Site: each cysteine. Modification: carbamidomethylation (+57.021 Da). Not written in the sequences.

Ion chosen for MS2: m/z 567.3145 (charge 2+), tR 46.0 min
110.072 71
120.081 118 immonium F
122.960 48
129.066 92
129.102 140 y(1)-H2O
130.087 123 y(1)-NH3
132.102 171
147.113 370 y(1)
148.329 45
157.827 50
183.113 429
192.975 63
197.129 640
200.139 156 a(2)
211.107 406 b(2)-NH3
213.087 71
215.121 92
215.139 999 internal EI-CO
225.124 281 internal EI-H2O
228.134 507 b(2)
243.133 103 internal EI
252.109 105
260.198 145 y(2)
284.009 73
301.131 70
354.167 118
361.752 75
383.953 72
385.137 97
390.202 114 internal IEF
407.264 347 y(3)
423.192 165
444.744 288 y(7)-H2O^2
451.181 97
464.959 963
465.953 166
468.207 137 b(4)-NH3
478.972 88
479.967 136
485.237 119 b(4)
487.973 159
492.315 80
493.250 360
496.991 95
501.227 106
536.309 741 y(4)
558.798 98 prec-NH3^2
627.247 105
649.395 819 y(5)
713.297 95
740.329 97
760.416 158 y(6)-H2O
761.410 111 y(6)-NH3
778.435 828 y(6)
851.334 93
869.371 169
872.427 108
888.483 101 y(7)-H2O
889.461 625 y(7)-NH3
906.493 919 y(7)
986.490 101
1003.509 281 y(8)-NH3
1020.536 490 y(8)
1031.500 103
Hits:
1. LNQEIEFLK [almost certain]
PTMs: none
Molecular formula: C52H84N12O16
Bonds covered: 8 of 8
Neutral mass: 1132.614 Da

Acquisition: The sample was obtained from Homo sapiens. The fragments were produced by HCD.